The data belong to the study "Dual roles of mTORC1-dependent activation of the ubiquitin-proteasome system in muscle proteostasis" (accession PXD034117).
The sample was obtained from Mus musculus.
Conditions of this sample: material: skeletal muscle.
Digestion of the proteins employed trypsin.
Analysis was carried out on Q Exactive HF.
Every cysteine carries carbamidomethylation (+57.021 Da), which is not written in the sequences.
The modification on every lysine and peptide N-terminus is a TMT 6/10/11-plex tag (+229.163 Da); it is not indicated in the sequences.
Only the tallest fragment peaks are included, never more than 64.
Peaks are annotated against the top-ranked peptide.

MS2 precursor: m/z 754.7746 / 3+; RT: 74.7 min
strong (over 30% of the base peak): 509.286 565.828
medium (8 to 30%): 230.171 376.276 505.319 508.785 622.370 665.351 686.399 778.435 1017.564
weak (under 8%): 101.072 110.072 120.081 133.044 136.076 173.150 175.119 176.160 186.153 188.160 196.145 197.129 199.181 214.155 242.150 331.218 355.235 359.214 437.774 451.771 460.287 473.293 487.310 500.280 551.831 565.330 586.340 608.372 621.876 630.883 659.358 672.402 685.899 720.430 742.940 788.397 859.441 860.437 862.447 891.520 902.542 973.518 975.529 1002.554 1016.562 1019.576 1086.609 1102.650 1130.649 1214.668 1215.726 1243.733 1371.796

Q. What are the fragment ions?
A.
y1 +K 376.28
y2 +E 505.32
y3 +C 665.35
y4 +L 778.44
y5 +I 891.52
y6 +Q 1019.58
b1 +E 359.21
b4 +KGE 902.54
b4 2+ 451.77
b5 +D 1017.56
b5 2+ 509.29
b6 +L 1130.65
b6 2+ 565.83
b7 +I 1243.73
b7 2+ 622.37
b8 +Q 1371.80
b8 2+ 686.40
b9 2+ +I 742.94
y2-H2O 487.31
y6-NH3 1002.55
b5-H2O 2+ 500.28
a1 331.22
a6 1102.65
internal-IQ-CO 214.16
internal-IQ 242.15
internal-LIQ 355.24
internal-KGED 659.36
imm Q 101.07
imm C(cam) 133.04
tag ion 230.17

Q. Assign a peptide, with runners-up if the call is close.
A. {"EKGEDLIQILCEK": 0.99}